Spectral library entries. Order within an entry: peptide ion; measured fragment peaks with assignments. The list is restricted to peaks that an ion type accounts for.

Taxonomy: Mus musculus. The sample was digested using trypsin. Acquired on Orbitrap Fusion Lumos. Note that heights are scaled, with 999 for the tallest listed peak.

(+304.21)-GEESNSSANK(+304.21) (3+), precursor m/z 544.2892
159.076 57 SA internal
184.071 104 SN-H2O internal
202.082 127 SN internal
305.214 384 whole tag
362.236 294 b1
451.320 600 y1
463.283 125 a2
491.278 765 b2
548.336 169 y2-NH3
565.362 746 y2
592.326 192 a3
602.310 79 b3-H2O
619.373 66 y3-NH3
620.320 999 b3
636.399 348 y3
679.357 125 a4
689.342 475 b4-H2O
707.352 654 b4
723.431 151 y4
803.384 52 b5-H2O
810.463 36 y5
821.394 298 b5
880.431 38 a6
890.416 284 b6-H2O
908.426 51 b6
977.447 72 b7-H2O
P(correct): 99%

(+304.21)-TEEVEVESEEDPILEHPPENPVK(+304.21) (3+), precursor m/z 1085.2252
110.071 333 immonium H
183.149 140 PI-CO internal
211.144 153 PI internal
217.081 60 ES internal
227.102 83 PE internal
229.118 68 EV internal
235.118 89 HP internal
267.108 56 EH internal
305.214 176 whole tag
324.155 80 PPE internal
324.226 91 y3++
341.145 144 PEN internal
406.261 183 b1
438.198 274 PPEN internal
451.319 588 y1
453.270 78 PILE internal
461.151 69 SEED internal
535.251 97 PPENP internal
535.304 224 b2
550.389 66 y2
590.329 161 PILEH internal
634.318 142 PPENPV internal
636.352 96 a3
647.440 879 y3
664.346 577 b3
687.381 63 PILEHP internal
735.420 96 a4
761.483 274 y4
763.415 569 b4
864.462 56 a5
890.522 69 y5
892.457 999 b5
987.577 560 y6
991.525 687 b6
1120.567 589 b7
1203.679 68 y8-H2O
1207.599 125 b8
1221.687 158 y8
1318.630 66 b9-H2O
1336.640 127 b9
1465.685 147 b10
1562.695 119 b11-H2O
1580.709 674 b11
1673.954 142 y12
P(correct): 99%

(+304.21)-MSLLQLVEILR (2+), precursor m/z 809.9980
158.092 46 y1-NH3
175.119 426 y1
271.176 75 y2-NH3
288.203 85 y2
305.214 131 whole tag
342.202 64 LVE internal
355.234 64 LLQ internal
401.287 216 y3
408.260 100 a1
436.255 173 b1
442.266 46 SLLQ internal
523.287 132 b2
530.329 46 y4
608.376 60 a3
629.397 64 y5
636.371 330 b3
742.481 89 y6
749.455 278 b4
849.517 40 a5
870.540 97 y7
877.513 336 b5
983.623 118 y8
990.596 170 b6
1089.664 65 b7
1096.706 123 y9
1183.738 323 y10
1218.708 97 b8
1618.987 999 parent
P(correct): 99%